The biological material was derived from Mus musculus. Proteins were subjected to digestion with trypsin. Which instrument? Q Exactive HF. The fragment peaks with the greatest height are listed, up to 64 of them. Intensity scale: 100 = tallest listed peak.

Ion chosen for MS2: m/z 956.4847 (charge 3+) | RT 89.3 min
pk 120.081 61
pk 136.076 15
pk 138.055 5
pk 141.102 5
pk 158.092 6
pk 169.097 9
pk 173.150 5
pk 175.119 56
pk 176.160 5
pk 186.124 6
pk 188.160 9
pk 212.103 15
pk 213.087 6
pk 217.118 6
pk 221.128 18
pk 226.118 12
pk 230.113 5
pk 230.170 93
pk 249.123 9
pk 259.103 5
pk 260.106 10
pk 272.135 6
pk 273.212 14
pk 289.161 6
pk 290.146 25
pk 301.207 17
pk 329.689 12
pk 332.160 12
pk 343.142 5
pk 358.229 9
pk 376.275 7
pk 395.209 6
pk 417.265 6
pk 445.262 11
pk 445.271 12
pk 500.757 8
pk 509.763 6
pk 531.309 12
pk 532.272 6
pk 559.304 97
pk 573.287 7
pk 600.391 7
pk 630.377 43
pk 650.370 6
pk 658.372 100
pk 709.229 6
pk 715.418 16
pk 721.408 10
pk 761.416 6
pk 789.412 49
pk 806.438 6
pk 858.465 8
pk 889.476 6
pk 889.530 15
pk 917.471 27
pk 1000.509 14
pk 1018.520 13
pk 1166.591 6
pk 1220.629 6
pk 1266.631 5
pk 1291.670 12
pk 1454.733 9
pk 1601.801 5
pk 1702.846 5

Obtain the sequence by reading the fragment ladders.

Precursor: m/z 956.4847; charge: 3+; neutral mass: 2866.432 Da.

The y-ion series, read from the C-terminus, with a start of 19.018 (water plus a proton):
y1 175.119: +156.101 = R
y2 290.146: +115.027 = a mass that would fit D
y4 532.272: +242.126 = a gap, perhaps E + L/I
y5 889.530: +357.258 = K(+229.16)
y 1220.629: +331.099 = an unread stretch
y 1291.670: +71.041 = A
y 1454.733: +163.063 = Y
y 1601.801: +147.068 = F
y 1702.846: +101.045 = T
End of the y ladder to MH+: 1164.59 = an unread stretch

b ions read from the N-terminal end; the starting point is a proton (1.007):
b1 301.207: +300.200 = A with the terminal +229.16
b2 358.229: +57.022 = G
b3 445.262: +87.033 = S
b4 559.304: +114.042 = N
b5 658.372: +99.068 = V
b6 789.412: +131.040 = M
b7 917.471: +128.059 = Q
b8 1018.520: +101.049 = T
b10 1266.631: +248.111 = a gap, perhaps F + T

The complement of y 1702.846 lies 147.08 from b 1018.520: F

Together the steps give (tmt)-AGSNVMQTFTFYA{331.099}K(tmt){242.126}{115.027}R, with each open stretch written as its mass.

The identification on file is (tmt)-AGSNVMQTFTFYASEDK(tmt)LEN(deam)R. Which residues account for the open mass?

SED accounts for the 331.099 gap (calc. 331.102).
LE accounts for the 242.126 gap (calc. 242.127).
N(deam) accounts for the 115.027 gap (calc. 115.027).
Calculated mass 2866.421 Da; observed 2866.432 Da.

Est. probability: 0.95
Identified fragments:
120.081,imm(F)
136.076,imm(Y)
158.092,y1-NH3
175.119,y1
212.103,internal QT-H2O
221.128,internal TF-CO
230.113,internal QT
230.170,intact tag
249.123,internal TF
259.103,internal GSN
260.106,internal MQ
272.135,y2-H2O
273.212,a1
290.146,y2
301.207,b1
358.229,b2
417.265,a3
445.262,b3
445.271,y5 2+
531.309,a4
532.272,y4
559.304,b4
600.391,internal K(tmt)LE
630.377,a5
658.372,b5
715.418,internal EDK(tmt)L
761.416,a6
789.412,b6
889.476,a7
889.530,y5
917.471,b7
1000.509,b8-H2O
1018.520,b8
1220.629,y8
1266.631,b10
1291.670,y9
1454.733,y10
1601.801,y11
1702.846,y12